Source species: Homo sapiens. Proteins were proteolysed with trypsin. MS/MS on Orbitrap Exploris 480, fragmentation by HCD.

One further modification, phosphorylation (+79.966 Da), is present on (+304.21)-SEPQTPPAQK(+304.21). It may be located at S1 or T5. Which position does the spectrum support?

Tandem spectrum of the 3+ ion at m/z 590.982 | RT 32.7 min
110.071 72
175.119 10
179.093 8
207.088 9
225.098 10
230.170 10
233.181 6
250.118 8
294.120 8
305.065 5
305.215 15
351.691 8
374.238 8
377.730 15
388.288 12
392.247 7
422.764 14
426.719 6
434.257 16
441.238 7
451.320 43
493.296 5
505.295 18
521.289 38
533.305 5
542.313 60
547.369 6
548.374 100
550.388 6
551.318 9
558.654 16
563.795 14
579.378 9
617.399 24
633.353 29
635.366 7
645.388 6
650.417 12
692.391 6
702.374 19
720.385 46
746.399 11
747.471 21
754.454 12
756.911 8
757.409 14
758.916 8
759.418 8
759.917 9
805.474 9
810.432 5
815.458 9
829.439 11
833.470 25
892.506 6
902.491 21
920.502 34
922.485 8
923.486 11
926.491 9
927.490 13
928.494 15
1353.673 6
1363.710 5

Localization to T5 is in line with b1 at 392.247, b2 at 521.289 and b4 at 746.399; localization to S1 is not. Site = T5; peptide = (+304.21)-SEPQT(+79.97)PPAQK(+304.21).

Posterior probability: 0.99
Peak annotations:
305.22 → intact tag
374.24 → y4++
392.25 → b1
422.76 → y5++
451.32 → y1
493.30 → a2
521.29 → b2
579.38 → y2
650.42 → y3
746.40 → b4
747.47 → y4
829.44 → b5-H3PO4
926.49 → b6-H3PO4